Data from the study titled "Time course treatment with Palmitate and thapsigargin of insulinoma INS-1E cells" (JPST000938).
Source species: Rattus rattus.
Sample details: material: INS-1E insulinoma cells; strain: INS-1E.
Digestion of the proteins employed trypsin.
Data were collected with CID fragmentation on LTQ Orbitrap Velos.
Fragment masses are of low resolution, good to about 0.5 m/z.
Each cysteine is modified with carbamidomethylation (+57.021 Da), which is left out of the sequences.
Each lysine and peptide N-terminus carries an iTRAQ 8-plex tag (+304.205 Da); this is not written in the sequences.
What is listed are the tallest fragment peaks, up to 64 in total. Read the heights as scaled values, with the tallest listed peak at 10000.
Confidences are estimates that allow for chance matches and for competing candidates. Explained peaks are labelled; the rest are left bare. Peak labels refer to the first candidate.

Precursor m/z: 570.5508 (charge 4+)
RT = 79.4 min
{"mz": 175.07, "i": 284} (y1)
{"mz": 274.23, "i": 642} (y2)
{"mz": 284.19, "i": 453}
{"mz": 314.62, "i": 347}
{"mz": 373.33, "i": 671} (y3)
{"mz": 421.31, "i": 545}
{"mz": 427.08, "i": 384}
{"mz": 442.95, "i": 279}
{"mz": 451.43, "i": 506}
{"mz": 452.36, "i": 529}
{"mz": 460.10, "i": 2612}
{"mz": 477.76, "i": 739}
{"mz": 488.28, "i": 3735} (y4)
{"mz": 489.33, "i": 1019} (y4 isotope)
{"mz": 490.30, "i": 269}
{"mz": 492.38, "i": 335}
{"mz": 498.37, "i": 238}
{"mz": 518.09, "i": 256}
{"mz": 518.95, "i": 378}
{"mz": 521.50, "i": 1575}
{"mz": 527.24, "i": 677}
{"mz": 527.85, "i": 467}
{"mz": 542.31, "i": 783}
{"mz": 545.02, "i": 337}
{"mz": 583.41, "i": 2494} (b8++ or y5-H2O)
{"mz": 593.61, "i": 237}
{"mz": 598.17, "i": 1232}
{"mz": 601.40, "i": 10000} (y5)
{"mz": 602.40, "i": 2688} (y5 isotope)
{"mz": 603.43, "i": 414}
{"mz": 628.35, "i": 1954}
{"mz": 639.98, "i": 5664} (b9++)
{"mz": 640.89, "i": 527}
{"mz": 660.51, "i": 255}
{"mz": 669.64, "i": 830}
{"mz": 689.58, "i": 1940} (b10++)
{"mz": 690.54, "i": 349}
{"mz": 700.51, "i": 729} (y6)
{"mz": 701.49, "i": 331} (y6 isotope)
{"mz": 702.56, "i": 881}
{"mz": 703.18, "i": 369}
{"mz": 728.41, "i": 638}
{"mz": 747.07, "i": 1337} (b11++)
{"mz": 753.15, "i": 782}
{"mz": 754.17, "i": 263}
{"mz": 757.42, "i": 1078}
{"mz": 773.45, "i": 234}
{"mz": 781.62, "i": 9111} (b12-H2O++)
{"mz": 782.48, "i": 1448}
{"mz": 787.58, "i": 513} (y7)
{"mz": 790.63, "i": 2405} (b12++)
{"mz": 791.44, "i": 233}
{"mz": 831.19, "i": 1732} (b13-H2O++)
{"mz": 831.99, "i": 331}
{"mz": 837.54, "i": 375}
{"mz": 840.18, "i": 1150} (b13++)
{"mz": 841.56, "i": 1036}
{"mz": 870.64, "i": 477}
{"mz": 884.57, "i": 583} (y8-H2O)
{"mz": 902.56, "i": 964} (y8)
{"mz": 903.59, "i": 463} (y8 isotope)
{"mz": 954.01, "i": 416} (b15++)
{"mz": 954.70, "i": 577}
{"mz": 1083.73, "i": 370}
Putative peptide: GH[Oxidation]YTEGAELVDSVLDVVR
Match confidence: likely
Alternative assignments: none found
Precursor neutral mass: 2278.174 Da